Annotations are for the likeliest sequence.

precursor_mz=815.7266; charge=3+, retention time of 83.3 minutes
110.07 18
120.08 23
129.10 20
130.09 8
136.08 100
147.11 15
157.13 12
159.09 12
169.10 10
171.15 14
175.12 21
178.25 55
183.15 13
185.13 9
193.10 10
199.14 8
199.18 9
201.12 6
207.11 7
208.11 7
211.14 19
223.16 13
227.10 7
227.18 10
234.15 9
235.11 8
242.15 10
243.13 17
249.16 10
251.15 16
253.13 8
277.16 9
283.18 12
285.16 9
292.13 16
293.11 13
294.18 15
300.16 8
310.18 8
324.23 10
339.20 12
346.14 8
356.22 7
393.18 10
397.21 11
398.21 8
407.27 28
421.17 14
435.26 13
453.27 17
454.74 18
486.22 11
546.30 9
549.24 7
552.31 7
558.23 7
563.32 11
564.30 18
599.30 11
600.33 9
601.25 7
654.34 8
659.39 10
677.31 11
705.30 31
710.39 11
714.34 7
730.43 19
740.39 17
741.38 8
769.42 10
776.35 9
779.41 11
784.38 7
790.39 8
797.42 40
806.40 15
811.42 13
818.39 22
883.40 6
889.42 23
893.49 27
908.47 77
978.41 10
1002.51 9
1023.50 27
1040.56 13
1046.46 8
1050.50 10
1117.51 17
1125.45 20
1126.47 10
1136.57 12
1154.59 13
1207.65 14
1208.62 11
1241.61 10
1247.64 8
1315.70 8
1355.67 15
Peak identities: 147.11 (y(1)) | 310.18 (y(2)) | 552.31 (y(4)) | 740.39 (y(6)) | 811.42 (y(7)) | 908.47 (y(8)) | 454.74 (y(8)^2) | 1023.50 (y(9)) | 1136.57 (y(10)) | 292.13 (b(3)) | 421.17 (b(4)) | 978.41 (b(9)) | 1125.45 (b(10)) | 129.10 (y(1)-H2O) | 130.09 (y(1)-NH3) | 397.21 (y(7)-H2O^2) | 393.18 (a(4)) | 283.18 (internal PGK) | 300.16 (internal ALD) | 398.21 (internal PGKD) | 486.22 (internal PASTE) | 558.23 (internal PGKDC[Carbamidomethyl]) | 599.30 (internal PASTEL) | 705.30 (internal PGKDC[Carbamidomethyl]F) | 120.08 (imm. F) | 136.08 (imm. Y)
Best match: AGYEPGKDC[Carbamidomethyl]FIALDPASTELYK
Est. probability: 99%
Modifications: carbamidomethylation on C9; Chemical formula: C110H165N25O36S; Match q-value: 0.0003
Likely interfering peptide: IYNSNFYALAAAASR, 2+, precursor 816.41. Ions: 175.12 (y(1)) | 277.16 (b(2)) | 546.30 (y(6)) | 659.39 (y(7)) | 730.43 (y(8)) | 893.49 (y(9)) | 1040.56 (y(10)) | 1154.59 (y(11)) | 1355.67 (y(13))

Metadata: Species of origin: Moorella thermoacetica ATCC 39073. Experimental condition: strain: ATCC 39073. The peptides result from digestion with trypsin. Instrument = Orbitrap Fusion Lumos; fragmentation = HCD.